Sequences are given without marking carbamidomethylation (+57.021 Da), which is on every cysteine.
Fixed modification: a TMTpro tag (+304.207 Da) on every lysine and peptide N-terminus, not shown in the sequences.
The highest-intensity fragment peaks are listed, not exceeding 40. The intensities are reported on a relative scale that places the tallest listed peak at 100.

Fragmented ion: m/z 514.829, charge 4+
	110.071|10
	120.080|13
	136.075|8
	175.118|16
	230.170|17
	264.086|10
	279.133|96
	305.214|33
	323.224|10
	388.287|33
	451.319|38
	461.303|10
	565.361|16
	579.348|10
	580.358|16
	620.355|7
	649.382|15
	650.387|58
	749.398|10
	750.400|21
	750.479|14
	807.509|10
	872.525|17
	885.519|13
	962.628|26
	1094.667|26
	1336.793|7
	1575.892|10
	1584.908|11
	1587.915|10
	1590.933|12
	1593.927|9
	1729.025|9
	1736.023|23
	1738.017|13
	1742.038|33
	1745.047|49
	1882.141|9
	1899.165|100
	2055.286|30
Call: KLEDLELKR, probability 90%
Molecular formula: C74[13C]21H165N17[15N]6O25 | Calculated monoisotopic mass: 2055.2874 Da | Matched intensity: 12% | Cleavages seen: 3 of 8 | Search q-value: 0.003 | Source protein: Serine/threonine-protein phosphatase 2A 56 kDa regulatory subunit epsilon isoform (Ppp2r5e, Q61151) | Organism: Mus musculus | Observed mass: 2055.287 Da | Order not fixed by the main ion series: K1-D4, L5-E6, L7-K8
Assignments:
175.12  y1
305.21  whole tag
962.63  y5
1094.67  b4
1336.79  b6

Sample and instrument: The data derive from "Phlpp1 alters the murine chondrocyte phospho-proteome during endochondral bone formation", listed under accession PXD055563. Derived from Mus musculus. Cell lysis in SDS/TEAB, S-trap trypsin digestion, TMTpro labelling, basic pH fractionation into 12 concatenated fractions; part analysed as total proteome, rest Fe-NTA phosphopeptide enriched; nanoLC C18 120 min gradient, Orbitrap Eclipse DDA. Sample conditions: material: chondrocytes; extract: total protein (unenriched); fraction: 12. Cleavage enzyme: trypsin.